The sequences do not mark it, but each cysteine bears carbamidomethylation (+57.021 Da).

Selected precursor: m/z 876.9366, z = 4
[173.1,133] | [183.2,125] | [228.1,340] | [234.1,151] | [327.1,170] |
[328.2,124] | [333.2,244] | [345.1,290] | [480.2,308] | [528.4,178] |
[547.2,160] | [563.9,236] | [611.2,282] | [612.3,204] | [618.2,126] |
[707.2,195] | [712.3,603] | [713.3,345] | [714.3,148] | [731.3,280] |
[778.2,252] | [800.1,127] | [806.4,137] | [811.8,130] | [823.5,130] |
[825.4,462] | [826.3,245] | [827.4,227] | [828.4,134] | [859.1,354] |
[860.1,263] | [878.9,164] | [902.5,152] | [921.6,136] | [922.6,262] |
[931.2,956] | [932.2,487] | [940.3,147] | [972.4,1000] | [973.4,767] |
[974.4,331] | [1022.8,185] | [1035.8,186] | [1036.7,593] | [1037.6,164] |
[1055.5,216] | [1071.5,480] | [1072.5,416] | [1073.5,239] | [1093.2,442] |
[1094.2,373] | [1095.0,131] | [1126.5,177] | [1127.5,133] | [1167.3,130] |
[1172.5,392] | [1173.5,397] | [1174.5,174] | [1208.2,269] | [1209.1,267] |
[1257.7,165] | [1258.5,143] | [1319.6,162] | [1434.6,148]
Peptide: LNVKNEELDAMMKEASGPINFTVFLTMFGEK via the M+1 peak (70%); LNVKNEELDAMMKEASGPIN[Deamidated]FTVFLTMFGEK (20%)
The 1 Da shift has two readings: isotope or deamidation.
Precursor neutral mass: 3503.717 Da (M+1 peak)
Assignments, taking the likeliest candidate:
[173.1,133] [unknown] | [183.2,125] [unknown] | [228.1,340] [b2] | [234.1,151] [unknown] | [327.1,170] [b3] |
[328.2,124] [unknown] | [333.2,244] [y3] | [345.1,290] [unknown] | [480.2,308] [y4] | [528.4,178] [b9(2+)] |
[547.2,160] [unknown] | [563.9,236] [b10(2+)] | [611.2,282] [y5] | [612.3,204] [unknown] | [618.2,126] [unknown] |
[707.2,195] [unknown] | [712.3,603] [y6] | [713.3,345] [y6 iso1] | [714.3,148] [unknown] | [731.3,280] [unknown] |
[778.2,252] [b21(3+)] | [800.1,127] [unknown] | [806.4,137] [unknown] | [811.8,130] [unknown] | [823.5,130] [b14(2+)] |
[825.4,462] [y7] | [826.3,245] [y7 iso1] | [827.4,227] [unknown] | [828.4,134] [unknown] | [859.1,354] [b15(2+)] |
[860.1,263] [unknown] | [878.9,164] [unknown] | [902.5,152] [b16(2+)] | [921.6,136] [unknown] | [922.6,262] [unknown] |
[931.2,956] [b17(2+)] | [932.2,487] [unknown] | [940.3,147] [unknown] | [972.4,1000] [y8] | [973.4,767] [y8 iso1] |
[974.4,331] [unknown] | [1022.8,185] [unknown] | [1035.8,186] [b19(2+)] | [1036.7,593] [unknown] | [1037.6,164] [unknown] |
[1055.5,216] [b9] | [1071.5,480] [y9] | [1072.5,416] [unknown] | [1073.5,239] [unknown] | [1093.2,442] [b20(2+)] |
[1094.2,373] [unknown] | [1095.0,131] [unknown] | [1126.5,177] [b10] | [1127.5,133] [b10 iso1] | [1167.3,130] [unknown] |
[1172.5,392] [y10] | [1173.5,397] [unknown] | [1174.5,174] [unknown] | [1208.2,269] [b22-H2O(2+)] | [1209.1,267] [unknown] |
[1257.7,165] [b11 or b23-H2O(2+)] | [1258.5,143] [unknown] | [1319.6,162] [y11] | [1434.6,148] [unknown]

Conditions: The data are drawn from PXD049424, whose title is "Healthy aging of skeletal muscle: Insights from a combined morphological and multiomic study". Organism: Homo sapiens. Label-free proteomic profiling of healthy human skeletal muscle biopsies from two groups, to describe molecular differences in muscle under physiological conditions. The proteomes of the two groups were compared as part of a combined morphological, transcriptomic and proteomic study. The sample: material: skeletal muscle biopsy; clinical group: healthy (no neuromuscular disorder); extract: whole tissue protein lysate, tryptic digest. Digestion: trypsin. Run on Orbitrap Fusion Lumos, fragmented with HCD. Low-resolution MS/MS; allow 0.5 m/z on fragment masses.